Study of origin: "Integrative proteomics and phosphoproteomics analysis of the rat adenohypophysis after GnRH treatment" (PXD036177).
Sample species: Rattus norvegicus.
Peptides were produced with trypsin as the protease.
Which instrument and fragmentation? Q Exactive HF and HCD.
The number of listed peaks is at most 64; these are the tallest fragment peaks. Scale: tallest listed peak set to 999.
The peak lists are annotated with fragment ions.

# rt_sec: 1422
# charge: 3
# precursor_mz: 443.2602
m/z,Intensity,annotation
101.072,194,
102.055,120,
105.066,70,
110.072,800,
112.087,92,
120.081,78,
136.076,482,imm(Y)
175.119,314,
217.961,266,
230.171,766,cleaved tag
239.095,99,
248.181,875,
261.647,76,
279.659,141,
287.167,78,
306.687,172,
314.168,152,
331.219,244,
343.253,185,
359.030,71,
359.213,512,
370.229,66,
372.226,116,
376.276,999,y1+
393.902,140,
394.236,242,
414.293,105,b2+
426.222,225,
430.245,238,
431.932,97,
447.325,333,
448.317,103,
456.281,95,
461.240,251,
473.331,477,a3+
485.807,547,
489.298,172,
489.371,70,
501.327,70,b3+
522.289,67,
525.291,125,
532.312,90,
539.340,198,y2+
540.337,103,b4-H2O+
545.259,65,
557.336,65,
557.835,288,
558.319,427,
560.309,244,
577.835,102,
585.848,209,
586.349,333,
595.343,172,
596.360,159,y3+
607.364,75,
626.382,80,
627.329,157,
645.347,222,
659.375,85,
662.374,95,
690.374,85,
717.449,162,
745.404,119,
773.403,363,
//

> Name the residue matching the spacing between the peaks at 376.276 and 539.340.
The peaks are 163.064 apart, matching tyrosine (Y) with residue mass 163.063.

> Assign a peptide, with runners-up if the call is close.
{"(tmt)-ALSGSSGYK(tmt)": "98%"}

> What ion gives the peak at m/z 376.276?
The ion at m/z 376.276 is y1+, corresponding to the last residue (K), charge 1+.

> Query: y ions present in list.
y1, y2 and y3.

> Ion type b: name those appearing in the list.
b2 and b3.